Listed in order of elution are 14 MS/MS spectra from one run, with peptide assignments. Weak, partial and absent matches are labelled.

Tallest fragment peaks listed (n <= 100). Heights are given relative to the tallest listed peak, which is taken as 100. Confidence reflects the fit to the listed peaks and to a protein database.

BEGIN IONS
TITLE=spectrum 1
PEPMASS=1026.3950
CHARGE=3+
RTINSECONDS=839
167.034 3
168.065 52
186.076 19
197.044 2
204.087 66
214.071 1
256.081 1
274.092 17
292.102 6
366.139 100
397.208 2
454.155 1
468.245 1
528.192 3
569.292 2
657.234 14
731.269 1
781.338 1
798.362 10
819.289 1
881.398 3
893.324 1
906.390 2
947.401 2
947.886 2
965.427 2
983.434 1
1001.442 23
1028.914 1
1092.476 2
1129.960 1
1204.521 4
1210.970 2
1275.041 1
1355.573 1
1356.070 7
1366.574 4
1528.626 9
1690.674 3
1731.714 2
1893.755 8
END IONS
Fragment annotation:
- y3 +SYK, 397.208
- y4 +A, 468.245
- y5 +T, 569.292
- ox HexNAc-2H2O, 168.065
- ox HexNAc-H2O, 186.076
- ox HexNAc, 204.087
- ox NeuAc-H2O, 274.092
- ox NeuAc, 292.102
- ox HexHexNAc, 366.139
- ox Hex2HexNAc, 528.192
- ox HexHexNAcNeuAc, 657.234
- Y0, 798.362
- Y1, 1001.442
- Y2, 1204.521
- Y3, 1366.574
- Y4, 1528.626
- Y5, 1690.674
Top candidate: N(+2278.81)DTASYK [90%]
Chemical formula: C120H193N15O77; Cleavages seen: 3 of 6; Measured neutral mass: 3076.163 Da

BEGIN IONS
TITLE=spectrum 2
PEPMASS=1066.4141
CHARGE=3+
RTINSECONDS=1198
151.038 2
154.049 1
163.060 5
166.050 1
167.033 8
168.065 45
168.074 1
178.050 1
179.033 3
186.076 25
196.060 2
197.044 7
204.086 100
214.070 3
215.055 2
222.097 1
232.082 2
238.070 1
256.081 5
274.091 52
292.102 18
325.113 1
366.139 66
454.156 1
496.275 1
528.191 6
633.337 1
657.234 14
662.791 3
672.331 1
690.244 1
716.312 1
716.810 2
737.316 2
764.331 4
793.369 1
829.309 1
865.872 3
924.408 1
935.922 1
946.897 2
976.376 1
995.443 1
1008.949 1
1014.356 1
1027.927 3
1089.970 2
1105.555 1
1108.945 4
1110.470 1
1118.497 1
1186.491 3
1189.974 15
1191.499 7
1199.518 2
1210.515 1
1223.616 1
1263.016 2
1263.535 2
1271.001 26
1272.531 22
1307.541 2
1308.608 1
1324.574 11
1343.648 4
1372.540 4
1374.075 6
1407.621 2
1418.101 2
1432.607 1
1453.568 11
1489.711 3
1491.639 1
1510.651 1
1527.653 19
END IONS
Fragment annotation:
- y4, 496.275
- y5 +H, 633.337
- y6 +C(+57.02), 793.369
- y7 +M, 924.408
- y8 +A, 995.443
- b8, 829.309
- b9 +F, 976.376
- ox HexNAc-2H2O, 168.065
- ox HexNAc-H2O, 186.076
- ox HexNAc, 204.086
- ox NeuAc-H2O, 274.091
- ox NeuAc, 292.102
- ox HexHexNAc, 366.139
- ox Hex2HexNAc, 528.191
- ox HexHexNAcNeuAc, 657.234
- Y0 2+, 662.791
- Y1 2+, 764.331
- Y2 2+, 865.872
- Y3 2+, 946.897
- Y4 2+, 1027.927
- Y5 2+, 1108.945
- Y0, 1324.574
- Y1, 1527.653
Top candidate: N(+1872.65)GSAAMC(+57.02)HFTTK [90%]
Chemical formula: C125H201N21O71S2; Cleavages seen: 6 of 11; Measured neutral mass: 3196.220 Da

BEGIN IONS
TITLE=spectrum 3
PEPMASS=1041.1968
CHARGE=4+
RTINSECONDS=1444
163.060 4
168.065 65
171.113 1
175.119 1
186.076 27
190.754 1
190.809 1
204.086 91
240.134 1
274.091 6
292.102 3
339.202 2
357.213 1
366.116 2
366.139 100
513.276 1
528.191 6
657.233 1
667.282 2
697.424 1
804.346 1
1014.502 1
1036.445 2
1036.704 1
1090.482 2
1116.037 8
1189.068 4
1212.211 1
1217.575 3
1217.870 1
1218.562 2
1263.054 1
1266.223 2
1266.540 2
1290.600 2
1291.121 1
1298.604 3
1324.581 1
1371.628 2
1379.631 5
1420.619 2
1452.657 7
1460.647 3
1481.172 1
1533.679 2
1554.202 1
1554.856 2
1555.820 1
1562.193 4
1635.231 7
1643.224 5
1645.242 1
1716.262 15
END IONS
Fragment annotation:
- y1 +R, 175.119
- y6, 667.282
- y7 +H, 804.346
- b2 +VA, 171.113
- b4 +SV, 357.213
- b7 +INI, 697.424
- b3-H2O, 240.134
- b4-H2O, 339.202
- ox HexNAc-2H2O, 168.065
- ox HexNAc-H2O, 186.076
- ox HexNAc, 204.086
- ox HexHexNAc, 366.139
- ox Hex2HexNAc, 528.191
- Y0 2+, 1014.502
- Y1 2+, 1116.037
- Y1+Fuc 2+, 1189.068
- Y2 2+, 1217.575
- Y2+Fuc 2+, 1290.600
- Y3 2+, 1298.604
- Y4 2+, 1379.631
- Y5 2+, 1460.647
Top candidate: VASVININPNTTHSTGSC(+57.02)R, glycosylated (about 2134 Da of glycan, composition uncertain) [90%]
Measured neutral mass: 4160.758 Da

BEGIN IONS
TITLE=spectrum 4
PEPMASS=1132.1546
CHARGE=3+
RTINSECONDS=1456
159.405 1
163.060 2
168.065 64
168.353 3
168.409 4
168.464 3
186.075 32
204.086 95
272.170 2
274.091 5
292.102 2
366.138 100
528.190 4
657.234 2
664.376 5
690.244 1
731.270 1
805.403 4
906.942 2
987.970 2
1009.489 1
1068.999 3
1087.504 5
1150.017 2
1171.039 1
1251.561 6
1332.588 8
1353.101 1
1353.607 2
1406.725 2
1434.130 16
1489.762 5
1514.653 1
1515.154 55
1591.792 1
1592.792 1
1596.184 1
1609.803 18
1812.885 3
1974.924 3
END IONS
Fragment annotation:
- y2 +PR, 272.170
- y5 +TYK, 664.376
- y8 +TED, 1009.489
- ox HexNAc-2H2O, 168.065
- ox HexNAc-H2O, 186.075
- ox HexNAc, 204.086
- ox HexHexNAc, 366.138
- ox Hex2HexNAc, 528.190
- Y1 2+, 805.403
- Y2 2+, 906.942
- Y3 2+, 987.970
- Y4 2+, 1068.999
- Y5 2+, 1150.017
- Y0, 1406.725
- Y1, 1609.803
- Y2, 1812.885
- Y3, 1974.924
Top candidate: GLNLTEDTYKPR, glycosylated (about 1988 Da of glycan, composition uncertain) [90%]
Measured neutral mass: 3393.442 Da

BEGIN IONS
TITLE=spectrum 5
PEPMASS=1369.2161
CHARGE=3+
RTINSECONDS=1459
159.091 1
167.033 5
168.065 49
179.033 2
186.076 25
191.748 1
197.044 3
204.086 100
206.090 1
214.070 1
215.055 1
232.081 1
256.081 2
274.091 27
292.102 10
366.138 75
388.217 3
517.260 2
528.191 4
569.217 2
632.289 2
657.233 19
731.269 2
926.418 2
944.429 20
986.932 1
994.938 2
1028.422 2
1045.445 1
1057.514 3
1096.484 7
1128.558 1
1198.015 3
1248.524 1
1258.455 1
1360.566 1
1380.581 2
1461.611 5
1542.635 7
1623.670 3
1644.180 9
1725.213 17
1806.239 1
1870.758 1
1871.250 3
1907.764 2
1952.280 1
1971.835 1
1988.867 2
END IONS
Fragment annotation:
- y4, 388.217
- y5 +E, 517.260
- y6 +D, 632.289
- y9 +PSQ, 944.429
- y10 +L, 1057.514
- y11 +A, 1128.558
- b9, 1045.445
- y9-H2O, 926.418
- b9-NH3, 1028.422
- ox HexNAc-2H2O, 168.065
- ox HexNAc-H2O, 186.076
- ox HexNAc, 204.086
- ox NeuAc-H2O, 274.091
- ox NeuAc, 292.102
- ox HexHexNAc, 366.138
- ox Hex2HexNAc, 528.191
- ox HexHexNAcNeuAc, 657.233
- Y0 2+, 994.938
- Y1 2+, 1096.484
- Y2 2+, 1198.015
- Y0, 1988.867
- imm W, 159.091
Top candidate: WN(+2116.76)NTGC(+57.02)QALPSQDEGPSK [90%]
Chemical formula: C163H257N31O89S; Cleavages seen: 6 of 17; Measured neutral mass: 4104.626 Da

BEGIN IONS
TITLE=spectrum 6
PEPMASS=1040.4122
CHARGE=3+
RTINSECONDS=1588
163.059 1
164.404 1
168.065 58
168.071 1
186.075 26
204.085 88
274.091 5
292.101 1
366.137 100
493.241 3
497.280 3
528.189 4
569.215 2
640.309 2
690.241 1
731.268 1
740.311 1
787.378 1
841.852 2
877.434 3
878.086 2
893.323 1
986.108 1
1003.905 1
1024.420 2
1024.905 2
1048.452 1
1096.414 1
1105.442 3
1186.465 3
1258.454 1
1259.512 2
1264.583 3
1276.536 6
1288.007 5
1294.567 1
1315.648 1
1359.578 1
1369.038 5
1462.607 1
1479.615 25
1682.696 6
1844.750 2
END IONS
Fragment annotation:
- y4, 493.241
- y5 +F, 640.309
- y6 +F, 787.378
- y8 +C(+57.02)T, 1048.452
- ox HexNAc-2H2O, 168.065
- ox HexNAc-H2O, 186.075
- ox HexNAc, 204.085
- ox NeuAc-H2O, 274.091
- ox NeuAc, 292.101
- ox HexHexNAc, 366.137
- ox Hex2HexNAc, 528.189
- Y1 2+, 740.311
- Y2 2+, 841.852
- Y4 2+, 1003.905
- Y0, 1276.536
- Y1, 1479.615
- Y2, 1682.696
- Y3, 1844.750
Top candidate: NNC(+57.02)TFFSC(+57.02)VK plus an N-glycan near 1841 Da; its composition is open, taking the precursor as the M+2 isotope peak [90%]
Measured neutral mass: 3118.215 Da

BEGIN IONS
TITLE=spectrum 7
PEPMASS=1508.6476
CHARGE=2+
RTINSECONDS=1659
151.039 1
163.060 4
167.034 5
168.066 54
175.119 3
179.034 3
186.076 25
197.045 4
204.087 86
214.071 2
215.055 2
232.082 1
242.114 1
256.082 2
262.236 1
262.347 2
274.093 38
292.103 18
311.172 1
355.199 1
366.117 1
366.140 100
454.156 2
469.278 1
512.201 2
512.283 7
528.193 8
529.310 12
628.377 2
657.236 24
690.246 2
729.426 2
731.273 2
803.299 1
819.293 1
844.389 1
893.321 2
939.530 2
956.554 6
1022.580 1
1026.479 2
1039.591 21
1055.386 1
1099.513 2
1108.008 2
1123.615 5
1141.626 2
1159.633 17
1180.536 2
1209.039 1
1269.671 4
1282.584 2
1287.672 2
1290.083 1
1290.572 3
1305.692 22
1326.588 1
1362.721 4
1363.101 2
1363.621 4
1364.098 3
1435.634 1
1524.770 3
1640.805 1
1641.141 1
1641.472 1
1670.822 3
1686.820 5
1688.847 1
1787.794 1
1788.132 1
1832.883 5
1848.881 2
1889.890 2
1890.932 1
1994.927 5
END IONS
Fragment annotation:
- y1 +R, 175.119
- y5, 529.310
- y6 +V, 628.377
- y7 +T, 729.426
- y5-NH3, 512.283
- b3-H2O, 311.172
- ox HexNAc-2H2O, 168.066
- ox HexNAc-H2O, 186.076
- ox HexNAc, 204.087
- ox NeuAc-H2O, 274.093
- ox NeuAc, 292.103
- ox HexHexNAc, 366.140
- ox HexHexNAcFuc, 512.201
- ox Hex2HexNAc, 528.193
- ox HexHexNAcNeuAc, 657.236
- Y0, 956.554
- Y1, 1159.633
- Y1+Fuc, 1305.692
- Y2, 1362.721
- Y3, 1524.770
- Y4, 1686.820
- Y5, 1848.881
- internal PGS, 242.114
- internal TVPG, 355.199
Top candidate: N(+2059.73)LTVPGSLR [90%]
Chemical formula: C120H202N18O70; Cleavages seen: 4 of 8; Measured neutral mass: 3015.281 Da

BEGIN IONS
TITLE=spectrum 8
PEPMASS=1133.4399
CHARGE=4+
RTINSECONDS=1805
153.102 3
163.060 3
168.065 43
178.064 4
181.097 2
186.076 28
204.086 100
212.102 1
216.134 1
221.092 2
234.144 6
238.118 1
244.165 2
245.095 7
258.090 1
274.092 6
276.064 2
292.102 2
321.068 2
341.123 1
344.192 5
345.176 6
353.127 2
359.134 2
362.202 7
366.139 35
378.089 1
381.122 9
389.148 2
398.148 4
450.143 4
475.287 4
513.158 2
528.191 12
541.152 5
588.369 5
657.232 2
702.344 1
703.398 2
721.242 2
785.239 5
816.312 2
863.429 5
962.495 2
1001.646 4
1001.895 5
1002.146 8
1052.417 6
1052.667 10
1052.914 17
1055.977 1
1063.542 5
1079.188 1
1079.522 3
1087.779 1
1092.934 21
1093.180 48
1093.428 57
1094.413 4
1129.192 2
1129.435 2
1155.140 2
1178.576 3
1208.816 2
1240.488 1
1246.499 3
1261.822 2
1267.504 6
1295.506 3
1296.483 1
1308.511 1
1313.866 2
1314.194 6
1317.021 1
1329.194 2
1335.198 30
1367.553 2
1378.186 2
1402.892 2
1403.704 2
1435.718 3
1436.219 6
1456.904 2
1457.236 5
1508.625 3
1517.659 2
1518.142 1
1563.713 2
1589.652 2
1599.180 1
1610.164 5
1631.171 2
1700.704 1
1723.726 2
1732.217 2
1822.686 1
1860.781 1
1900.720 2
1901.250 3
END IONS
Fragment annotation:
- y2 +SK, 234.144
- y3 +Q, 362.202
- y4 +I, 475.287
- y5 +L, 588.369
- y6 +D, 703.398
- y7 +C(+57.02), 863.429
- y8 +V, 962.495
- y9 +T, 1063.542
- y10 +D, 1178.576
- y12 2+ +PQ, 702.344
- y13 +C(+57.02), 1563.713
- y14 +C(+57.02), 1723.726
- y17 2+ +HLH, 1055.977
- y22 2+, 1367.553
- y25 2+ +PNA, 1508.625
- b2 +YG, 221.092
- b3 +C(+57.02), 381.122
- b4 +C(+57.02), 541.152
- b6 +PM(+15.99), 785.239
- y2-H2O, 216.134
- y3-H2O, 344.192
- y3-NH3, 345.176
- y21-NH3 2+, 1308.511
- b6-CH4SO, 721.242
- a3, 353.127
- a4, 513.158
- ox HexNAc-2H2O, 168.065
- ox HexNAc-H2O, 186.076
- ox HexNAc, 204.086
- ox HexHexNAc, 366.139
- ox Hex2HexNAc, 528.191
- Y1 4+, 1001.646
- Y2 4+, 1052.417
- Y3 4+, 1092.934
- Y0 3+, 1267.504
- Y1 3+, 1335.198
- Y2 3+, 1402.892
- Y3 3+, 1456.904
- internal PN, 212.102
- internal PM(+15.99), 245.095
- internal C(+57.02)P, 258.090
- internal C(+57.02)D, 276.064
- internal C(+57.02)C(+57.02), 321.068
- internal GC(+57.02)C(+57.02), 378.089
- internal C(+57.02)DL, 389.148
- Y1 4+ 13C, 1001.895
- Y1 4+ 13C2, 1002.146
- Y2 4+ 13C, 1052.667
- Y2 4+ 13C2, 1052.914
- Y3 4+ 13C, 1093.180
- Y3 4+ 13C2, 1093.428
- Y3 3+ 13C, 1457.236
Top candidate: YGC(+57.02)C(+57.02)PM(+15.99)PNATC(+57.02)C(+57.02)SDHLHC(+57.02)C(+57.02)PQDTVC(+57.02)DLIQSK carrying about 730 Da of N-glycan of unsettled composition [90%]
Measured neutral mass: 4529.730 Da

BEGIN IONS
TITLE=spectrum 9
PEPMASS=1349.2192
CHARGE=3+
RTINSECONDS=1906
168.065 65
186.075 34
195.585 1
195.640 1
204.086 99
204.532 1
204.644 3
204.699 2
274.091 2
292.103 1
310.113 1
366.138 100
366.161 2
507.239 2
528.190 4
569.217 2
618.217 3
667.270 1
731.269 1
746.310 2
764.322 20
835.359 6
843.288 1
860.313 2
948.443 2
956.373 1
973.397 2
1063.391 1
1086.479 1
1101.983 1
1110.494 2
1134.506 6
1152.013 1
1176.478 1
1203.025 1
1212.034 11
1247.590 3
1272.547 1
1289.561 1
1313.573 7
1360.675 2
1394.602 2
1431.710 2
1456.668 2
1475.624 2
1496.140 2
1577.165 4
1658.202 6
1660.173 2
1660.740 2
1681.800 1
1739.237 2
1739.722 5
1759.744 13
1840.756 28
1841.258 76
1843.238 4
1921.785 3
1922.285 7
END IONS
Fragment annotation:
- y5, 507.239
- y6 +C(+57.02), 667.270
- y7 +P, 764.322
- y8 +A, 835.359
- y9 +L, 948.443
- y11 +GE, 1134.506
- y12 +L, 1247.590
- y13 +L, 1360.675
- y14 +A, 1431.710
- y16 +SY, 1681.800
- b3 +GDH, 310.113
- b8, 860.313
- b9 +L, 973.397
- b10 +L, 1086.479
- b12 +GE, 1272.547
- b14 +LA, 1456.668
- y7-H2O, 746.310
- b3-H2O, 292.103
- b8-NH3, 843.288
- b9-NH3, 956.373
- ox HexNAc-2H2O, 168.065
- ox HexNAc-H2O, 186.075
- ox HexNAc, 204.086
- ox HexHexNAc, 366.138
- ox Hex2HexNAc, 528.190
- Y0 2+, 1110.494
- Y1 2+, 1212.034
- Y2 2+, 1313.573
- Y3 2+, 1394.602
- Y4 2+, 1475.624
- internal PC(+57.02)GSTD, 618.217
Top candidate: GDHNDSYALLGELAPC(+57.02)GSTDK carrying about 1826 Da of N-glycan of unsettled composition [90%]
Measured neutral mass: 4044.636 Da

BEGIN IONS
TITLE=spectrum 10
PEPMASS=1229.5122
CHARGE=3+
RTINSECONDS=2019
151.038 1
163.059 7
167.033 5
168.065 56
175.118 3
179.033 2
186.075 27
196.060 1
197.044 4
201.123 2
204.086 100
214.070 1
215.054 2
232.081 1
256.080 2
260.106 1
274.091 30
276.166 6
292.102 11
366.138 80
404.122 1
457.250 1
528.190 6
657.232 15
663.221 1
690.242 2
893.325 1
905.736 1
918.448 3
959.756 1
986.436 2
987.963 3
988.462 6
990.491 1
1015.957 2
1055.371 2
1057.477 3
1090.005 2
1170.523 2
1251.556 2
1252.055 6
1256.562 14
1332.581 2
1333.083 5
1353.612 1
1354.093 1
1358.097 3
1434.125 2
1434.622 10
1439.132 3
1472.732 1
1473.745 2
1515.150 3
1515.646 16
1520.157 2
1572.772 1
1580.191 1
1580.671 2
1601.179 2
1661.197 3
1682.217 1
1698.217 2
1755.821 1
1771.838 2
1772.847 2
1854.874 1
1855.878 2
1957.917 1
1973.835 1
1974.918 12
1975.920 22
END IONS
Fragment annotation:
- y1 +R, 175.118
- y2 +T, 276.166
- b2 +VC(+57.02), 260.106
- b5 +QDC(+57.02), 663.221
- b8 +PLL, 986.436
- b9 +A, 1057.477
- ox HexNAc-2H2O, 168.065
- ox HexNAc-H2O, 186.075
- ox HexNAc, 204.086
- ox NeuAc-H2O, 274.091
- ox NeuAc, 292.102
- ox HexHexNAc, 366.138
- ox Hex2HexNAc, 528.190
- ox HexHexNAcNeuAc, 657.232
- Y1 2+, 987.963
- Y3 2+, 1170.523
- Y4 2+, 1251.556
- Y5 2+, 1332.581
- Y0, 1771.838
- Y1, 1974.918
- internal C(+57.02)QD, 404.122
- Y1 2+ 13C, 988.462
- Y4 2+ 13C, 1252.055
- Y5 2+ 13C, 1333.083
- Y0 13C, 1772.847
- Y1 13C, 1975.920
Top candidate: VC(+57.02)QDC(+57.02)PLLAPLN(+1913.68)DTR via the M+1 peak [90%]
Chemical formula: C146H241N27O78S2; Cleavages seen: 6 of 14; Measured neutral mass: 3685.515 Da (M+1 peak)

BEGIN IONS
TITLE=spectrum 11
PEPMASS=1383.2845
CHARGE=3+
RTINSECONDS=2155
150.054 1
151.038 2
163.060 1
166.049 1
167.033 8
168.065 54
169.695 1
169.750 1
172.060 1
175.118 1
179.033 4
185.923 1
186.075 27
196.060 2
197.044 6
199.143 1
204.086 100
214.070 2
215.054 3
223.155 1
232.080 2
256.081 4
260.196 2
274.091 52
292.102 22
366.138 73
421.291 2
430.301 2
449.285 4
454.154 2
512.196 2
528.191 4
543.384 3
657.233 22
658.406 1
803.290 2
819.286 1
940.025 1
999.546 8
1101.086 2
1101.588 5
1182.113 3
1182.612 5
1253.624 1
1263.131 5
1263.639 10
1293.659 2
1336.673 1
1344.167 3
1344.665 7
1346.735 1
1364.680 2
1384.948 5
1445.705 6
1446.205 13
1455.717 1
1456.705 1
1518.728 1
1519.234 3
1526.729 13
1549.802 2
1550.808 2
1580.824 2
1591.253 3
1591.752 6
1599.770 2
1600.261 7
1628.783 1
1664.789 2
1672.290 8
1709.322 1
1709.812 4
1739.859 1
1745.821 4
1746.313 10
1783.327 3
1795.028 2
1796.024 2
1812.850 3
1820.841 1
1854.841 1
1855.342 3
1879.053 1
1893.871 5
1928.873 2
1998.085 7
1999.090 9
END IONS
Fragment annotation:
- y2 +IK, 260.196
- y4 +GL, 430.301
- y5 +I, 543.384
- y6 +D, 658.406
- y12, 1346.735
- b2 +VV, 199.143
- b4 +LH, 449.285
- a4, 421.291
- ox HexNAc-2H2O, 168.065
- ox HexNAc-H2O, 186.075
- ox HexNAc, 204.086
- ox NeuAc-H2O, 274.091
- ox NeuAc, 292.102
- ox HexHexNAc, 366.138
- ox HexHexNAcFuc, 512.196
- ox Hex2HexNAc, 528.191
- ox HexHexNAcNeuAc, 657.233
- Y1 2+, 999.546
- Y2 2+, 1101.086
- Y3 2+, 1182.113
- Y4 2+, 1263.131
- Y5 2+, 1344.167
- Y1, 1998.085
- Y2 2+ 13C, 1101.588
- Y3 2+ 13C, 1182.612
- Y4 2+ 13C, 1263.639
- Y5 2+ 13C, 1344.665
- Y1 13C, 1999.090
Top candidate: VVLHPN(+2350.83)YSQVDIGLIK via the M+2 peak [90%]
Chemical formula: C173H281N27O88; Cleavages seen: 6 of 15; Measured neutral mass: 4146.832 Da (M+2 peak)

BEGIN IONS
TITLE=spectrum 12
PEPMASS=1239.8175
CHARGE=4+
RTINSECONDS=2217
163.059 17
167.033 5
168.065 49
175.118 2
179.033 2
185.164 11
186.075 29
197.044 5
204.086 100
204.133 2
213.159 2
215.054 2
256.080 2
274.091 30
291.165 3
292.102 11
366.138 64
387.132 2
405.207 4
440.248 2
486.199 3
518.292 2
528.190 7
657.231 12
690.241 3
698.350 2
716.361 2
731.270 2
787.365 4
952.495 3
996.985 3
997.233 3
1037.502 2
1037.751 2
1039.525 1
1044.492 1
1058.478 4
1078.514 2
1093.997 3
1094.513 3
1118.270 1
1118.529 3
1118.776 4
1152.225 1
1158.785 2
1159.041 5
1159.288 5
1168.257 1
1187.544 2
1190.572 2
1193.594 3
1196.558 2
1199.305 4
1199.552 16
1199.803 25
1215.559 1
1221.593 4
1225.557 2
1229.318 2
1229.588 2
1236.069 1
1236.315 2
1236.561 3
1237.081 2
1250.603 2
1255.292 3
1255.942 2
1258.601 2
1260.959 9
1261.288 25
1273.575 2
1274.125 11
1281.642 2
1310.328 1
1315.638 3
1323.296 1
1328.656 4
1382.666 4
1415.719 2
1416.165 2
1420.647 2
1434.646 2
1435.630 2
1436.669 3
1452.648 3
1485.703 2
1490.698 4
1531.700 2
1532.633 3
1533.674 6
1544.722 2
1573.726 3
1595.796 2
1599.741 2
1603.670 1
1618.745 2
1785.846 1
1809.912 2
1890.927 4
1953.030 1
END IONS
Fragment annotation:
- y2 +GK, 204.133
- y3 +S, 291.165
- y4 +N, 405.207
- y5 +I, 518.292
- b2 +VI, 213.159
- b7, 716.361
- b9 +VH, 952.495
- b10 +S, 1039.525
- b12 +IE, 1281.642
- b17, 1809.912
- b7-H2O, 698.350
- a2, 185.164
- ox HexNAc-2H2O, 168.065
- ox HexNAc-H2O, 186.075
- ox HexNAc, 204.086
- ox HexHexNAc, 366.138
- ox Hex2HexNAc, 528.190
- Y5 4+, 1118.270
- Y1 3+, 1260.959
- Y3 3+, 1382.666
- Y4 3+, 1436.669
- Y5 3+, 1490.698
- Y1 2+, 1890.927
- Y5 4+ 13C, 1118.529
- Y5 4+ 13C2, 1118.776
- Y1 3+ 13C, 1261.288
Top candidate: VIDGMTVVHSIELQATDGHDRPLTNC(+57.02)SIINSGK plus an N-glycan near 1378 Da; its composition is open [90%]
Measured neutral mass: 4955.241 Da

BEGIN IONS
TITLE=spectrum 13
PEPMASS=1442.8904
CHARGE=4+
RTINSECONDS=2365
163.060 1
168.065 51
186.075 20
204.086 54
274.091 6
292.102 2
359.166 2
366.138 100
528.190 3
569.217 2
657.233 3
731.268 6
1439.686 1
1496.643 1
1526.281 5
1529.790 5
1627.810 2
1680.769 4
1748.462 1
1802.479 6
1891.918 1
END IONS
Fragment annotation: -
Top candidate: no peptide assigned
Measured neutral mass: 5767.532 Da

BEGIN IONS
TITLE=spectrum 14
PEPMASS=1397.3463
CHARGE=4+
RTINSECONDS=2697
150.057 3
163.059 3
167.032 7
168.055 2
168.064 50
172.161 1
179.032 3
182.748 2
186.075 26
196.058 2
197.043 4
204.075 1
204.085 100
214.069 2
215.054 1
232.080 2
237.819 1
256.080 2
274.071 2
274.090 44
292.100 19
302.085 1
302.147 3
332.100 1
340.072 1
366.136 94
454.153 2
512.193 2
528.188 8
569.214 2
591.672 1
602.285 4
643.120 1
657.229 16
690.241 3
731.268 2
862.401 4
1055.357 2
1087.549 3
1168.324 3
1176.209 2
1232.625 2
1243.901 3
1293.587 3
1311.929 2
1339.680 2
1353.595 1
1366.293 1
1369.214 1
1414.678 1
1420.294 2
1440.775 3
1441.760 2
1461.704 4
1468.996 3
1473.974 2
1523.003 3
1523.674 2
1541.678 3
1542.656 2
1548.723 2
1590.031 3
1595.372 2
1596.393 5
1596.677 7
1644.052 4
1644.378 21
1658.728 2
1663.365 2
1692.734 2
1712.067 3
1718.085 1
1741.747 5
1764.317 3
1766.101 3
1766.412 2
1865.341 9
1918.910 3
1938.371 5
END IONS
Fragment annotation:
- y5, 602.285
- y7 +PY, 862.401
- y9 +PK, 1087.549
- y12 +PNY, 1461.704
- y13 +S, 1548.723
- y17, 1918.910
- y22 2+, 1232.625
- y24 2+ +DV, 1339.680
- b3 +NC(+57.02)G, 332.100
- ox HexNAc-2H2O, 168.064
- ox HexNAc-H2O, 186.075
- ox HexNAc, 204.085
- ox NeuAc-H2O, 274.090
- ox NeuAc, 292.100
- ox HexHexNAc, 366.136
- ox HexHexNAcFuc, 512.193
- ox Hex2HexNAc, 528.188
- ox HexHexNAcNeuAc, 657.229
- Y0 3+, 1176.209
- Y1 3+, 1243.901
- Y1 2+, 1865.341
- Y1+Fuc 2+, 1938.371
Top candidate: NC(+57.02)GVN(+2059.73)C(+57.02)SGDVFTALIGEIASPNYPKPYPENSR [90%]
Chemical formula: C231H361N47O108S2; Cleavages seen: 9 of 31; Measured neutral mass: 5585.356 Da

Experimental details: Digest: trypsin. Fragmentation type: HCD.